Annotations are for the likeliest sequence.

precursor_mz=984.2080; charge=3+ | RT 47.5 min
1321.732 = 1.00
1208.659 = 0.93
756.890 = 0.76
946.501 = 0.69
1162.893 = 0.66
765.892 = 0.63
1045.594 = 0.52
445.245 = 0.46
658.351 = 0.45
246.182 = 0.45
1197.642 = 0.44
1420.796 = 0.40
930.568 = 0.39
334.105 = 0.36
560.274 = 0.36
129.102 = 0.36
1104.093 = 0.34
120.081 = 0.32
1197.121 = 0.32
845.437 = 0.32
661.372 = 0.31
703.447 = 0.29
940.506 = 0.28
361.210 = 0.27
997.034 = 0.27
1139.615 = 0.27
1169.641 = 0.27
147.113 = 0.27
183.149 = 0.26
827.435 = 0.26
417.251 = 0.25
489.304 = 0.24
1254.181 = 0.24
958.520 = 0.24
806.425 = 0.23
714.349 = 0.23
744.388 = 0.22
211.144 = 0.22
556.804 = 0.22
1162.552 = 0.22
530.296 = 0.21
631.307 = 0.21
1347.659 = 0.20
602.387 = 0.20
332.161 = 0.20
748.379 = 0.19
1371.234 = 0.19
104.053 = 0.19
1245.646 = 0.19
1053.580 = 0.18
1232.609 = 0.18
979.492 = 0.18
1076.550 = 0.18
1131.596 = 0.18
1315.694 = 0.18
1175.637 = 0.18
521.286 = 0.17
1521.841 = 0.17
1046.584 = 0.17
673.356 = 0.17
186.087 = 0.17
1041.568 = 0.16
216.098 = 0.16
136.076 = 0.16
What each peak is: 147.11 -> y1 +K, 246.18 -> y2 +V, 361.21 -> y3 +D, 489.30 -> y4 +K, 602.39 -> y5 +L, 703.45 -> y6 +T, 930.57 -> y8 +NL, 1045.59 -> y9 +D, 1208.66 -> y10 +Y, 1321.73 -> y11 +L, 661.37 -> y11++, 1420.80 -> y12 +V, 1521.84 -> y13 +T, 946.50 -> y17++, 997.03 -> y18++ +T, 1053.58 -> y19++ +I, 1104.09 -> y20++ +T, 1139.62 -> y21++ +A, 1197.12 -> y22++ +D, 211.14 -> b2 +IP, 445.25 -> b4 +SF, 673.36 -> b6 +LD, 744.39 -> b7 +A, 845.44 -> b8 +T, 958.52 -> b9 +I, 1315.69 -> b13, 129.10 -> y1-H2O, 827.44 -> b8-H2O, 940.51 -> b9-H2O, 1041.57 -> b10-H2O, 183.15 -> a2, 417.25 -> a4, 186.09 -> internal AN, 216.10 -> internal NT, 332.16 -> internal PSF, 560.27 -> internal PSFLD, 631.31 -> internal PSFLDA, 120.08 -> imm F, 136.08 -> imm Y
Proposed peptides:
* IPSFLDATITANANTVLYDNLTLKDVK, 0.85
Formula: C133H216N32O43
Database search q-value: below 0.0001
Source protein: Putative outer membrane protein (Celly_1932, F0RD54)
Protein positions: 550-576
Neutral mass: 2949.602 Da
Order taken from the database: I1-P2, S3-F4, A11-A13, N20-L21

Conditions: Species listed for the study: Cellulophaga lytica and Pseudosulfitobacter pseudonitzschiae. Sample details: material: cells from agar colonies; medium: RMAR agar (1.2% agar). enzyme=trypsin. The fragmentation method was HCD, and the measurements were made on Orbitrap Exploris 480.